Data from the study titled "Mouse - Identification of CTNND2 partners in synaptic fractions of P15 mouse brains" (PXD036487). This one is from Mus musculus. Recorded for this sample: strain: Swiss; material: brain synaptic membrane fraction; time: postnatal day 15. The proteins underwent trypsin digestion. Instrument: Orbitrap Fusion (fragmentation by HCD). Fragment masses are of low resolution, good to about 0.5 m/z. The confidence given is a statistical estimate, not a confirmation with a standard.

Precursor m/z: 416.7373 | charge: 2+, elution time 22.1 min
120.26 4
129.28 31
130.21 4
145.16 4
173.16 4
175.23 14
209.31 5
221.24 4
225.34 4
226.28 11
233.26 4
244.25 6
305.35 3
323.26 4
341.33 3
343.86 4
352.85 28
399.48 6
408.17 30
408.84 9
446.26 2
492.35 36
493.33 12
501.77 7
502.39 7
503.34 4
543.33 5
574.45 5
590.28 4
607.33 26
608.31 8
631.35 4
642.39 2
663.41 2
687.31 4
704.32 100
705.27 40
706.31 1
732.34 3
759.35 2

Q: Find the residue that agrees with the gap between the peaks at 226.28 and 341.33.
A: The separation is 115.05, consistent with aspartate (D) at residue mass 115.03.

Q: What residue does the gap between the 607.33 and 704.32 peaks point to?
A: Gap of 96.99 observed, consistent with residue mass 97.05 for proline (P).

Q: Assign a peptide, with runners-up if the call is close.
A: KPDGLFR
Match confidence: 0.99

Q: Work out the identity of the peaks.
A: {"175.23": "y1 +R", "492.35": "y4 +GLF", "607.33": "y5 +D", "704.32": "y6 +P", "352.85": "y6 2+", "226.28": "b2 +KP", "341.33": "b3 +D", "305.35": "y2-NH3", "590.28": "y5-NH3", "687.31": "y6-NH3", "209.31": "b2-NH3", "323.26": "b3-H2O", "408.17": "prec-H2O 2+", "120.26": "immonium F", "608.31": "y5 M+1", "705.27": "y6 M+1"}

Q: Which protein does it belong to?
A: Mitochondrial tRNA-specific 2-thiouridylase 1 (Trmu, Q9DAT5), residues 146 to 152.